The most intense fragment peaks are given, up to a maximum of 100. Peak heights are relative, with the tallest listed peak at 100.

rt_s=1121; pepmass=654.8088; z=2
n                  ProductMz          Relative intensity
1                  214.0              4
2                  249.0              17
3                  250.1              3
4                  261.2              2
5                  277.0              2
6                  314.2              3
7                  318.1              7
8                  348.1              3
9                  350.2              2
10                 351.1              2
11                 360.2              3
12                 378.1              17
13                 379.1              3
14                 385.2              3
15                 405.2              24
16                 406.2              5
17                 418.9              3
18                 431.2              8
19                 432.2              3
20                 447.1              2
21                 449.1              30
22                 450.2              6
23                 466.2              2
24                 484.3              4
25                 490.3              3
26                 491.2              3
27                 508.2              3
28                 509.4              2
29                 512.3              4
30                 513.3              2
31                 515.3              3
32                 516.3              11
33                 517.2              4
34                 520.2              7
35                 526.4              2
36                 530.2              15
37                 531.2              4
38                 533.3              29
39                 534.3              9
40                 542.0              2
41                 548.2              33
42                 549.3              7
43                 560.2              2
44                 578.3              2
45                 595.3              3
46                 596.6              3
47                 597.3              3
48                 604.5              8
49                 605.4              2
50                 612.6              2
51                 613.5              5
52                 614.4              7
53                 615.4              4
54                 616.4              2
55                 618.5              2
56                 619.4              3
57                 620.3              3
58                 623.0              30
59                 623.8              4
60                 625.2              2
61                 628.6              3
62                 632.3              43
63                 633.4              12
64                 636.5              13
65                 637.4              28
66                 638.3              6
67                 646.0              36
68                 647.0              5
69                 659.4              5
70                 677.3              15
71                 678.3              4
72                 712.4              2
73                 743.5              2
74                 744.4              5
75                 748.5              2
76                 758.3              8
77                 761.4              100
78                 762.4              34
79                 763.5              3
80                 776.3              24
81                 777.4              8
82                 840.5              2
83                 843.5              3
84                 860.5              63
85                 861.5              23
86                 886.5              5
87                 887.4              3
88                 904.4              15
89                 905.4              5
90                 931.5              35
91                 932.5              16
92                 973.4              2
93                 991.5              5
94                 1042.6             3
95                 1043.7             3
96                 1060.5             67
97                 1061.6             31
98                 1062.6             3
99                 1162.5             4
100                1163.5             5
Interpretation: TM(+15.99)EAVEVQSGNK, secure, 99%
Modifications: oxidation on M2
Molecular formula: C52H89N15O22S
Error: +0.2 ppm
Source protein: Aspartate--tRNA ligase (aspS, A0A1M6BWM7)
Ion assignments: 249.0 is b2, 261.2 is y2, 318.1 is y3, 350.2 is a3, 360.2 is b3-H2O, 378.1 is b3, 379.1 is b3 13C, 405.2 is y4, 406.2 is y4 13C, 449.1 is b4, 450.2 is b4 13C, 515.3 is y5-H2O, 516.3 is y5-NH3, 517.2 is y5-NH3 13C, 520.2 is a5, 530.2 is b5-H2O, 531.2 is b5-H2O 13C, 533.3 is y5, 534.3 is y5 13C, 548.2 is b5, 549.3 is b5 13C, 604.5 is y11++, 632.3 is y6, 633.4 is y6 13C, 646.0 is p-H2O++, 659.4 is b6-H2O, 677.3 is b6, 678.3 is b6 13C, 744.4 is y7-NH3, 758.3 is b7-H2O, 761.4 is y7, 762.4 is y7 13C, 776.3 is b7, 777.4 is b7 13C, 843.5 is y8-NH3, 860.5 is y8, 861.5 is y8 13C, 904.4 is b8, 905.4 is b8 13C, 931.5 is y9, 932.5 is y9 13C, 973.4 is b9-H2O, 991.5 is b9, 1060.5 is y10, 1061.6 is y10 13C, 1162.5 is b11

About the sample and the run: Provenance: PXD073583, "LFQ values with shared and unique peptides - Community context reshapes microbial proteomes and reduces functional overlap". Sample details: medium: YCFA medium. The sample was digested using trypsin. The fragmentation method was CID. Fragment masses are of low resolution, good to about 0.5 m/z.